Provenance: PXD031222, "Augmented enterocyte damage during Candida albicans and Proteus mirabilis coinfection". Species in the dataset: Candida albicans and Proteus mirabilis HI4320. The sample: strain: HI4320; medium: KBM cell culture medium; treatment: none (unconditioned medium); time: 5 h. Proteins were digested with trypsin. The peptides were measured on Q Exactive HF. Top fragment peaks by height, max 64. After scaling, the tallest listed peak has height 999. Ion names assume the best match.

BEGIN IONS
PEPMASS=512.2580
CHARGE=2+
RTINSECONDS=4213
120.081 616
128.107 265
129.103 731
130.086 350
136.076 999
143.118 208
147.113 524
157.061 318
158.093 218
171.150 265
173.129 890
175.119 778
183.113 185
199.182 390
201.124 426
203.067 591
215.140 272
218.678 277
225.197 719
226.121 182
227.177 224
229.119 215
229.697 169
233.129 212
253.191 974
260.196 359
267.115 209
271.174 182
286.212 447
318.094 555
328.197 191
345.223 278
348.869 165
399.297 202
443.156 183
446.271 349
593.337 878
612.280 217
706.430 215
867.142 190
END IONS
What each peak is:
175.119 → y1 +R
345.223 → y3 +GI
446.271 → y4 +T
593.337 → y5 +F
706.430 → y6 +L
203.067 → b2 +SD
318.094 → b3 +D
158.093 → y1-NH3
271.174 → y2-NH3
328.197 → y3-NH3
120.081 → imm. F
Rank 1: SDDLFTGIR, firm, 99%
Modified residues: none; Formula: C44H70N12O16; Precursor mass error: -1.8 ppm; Matched intensity: 31%; Backbone bonds with an ion: 6 of 8; Stretches of unproven order: S1-D2, G7-I8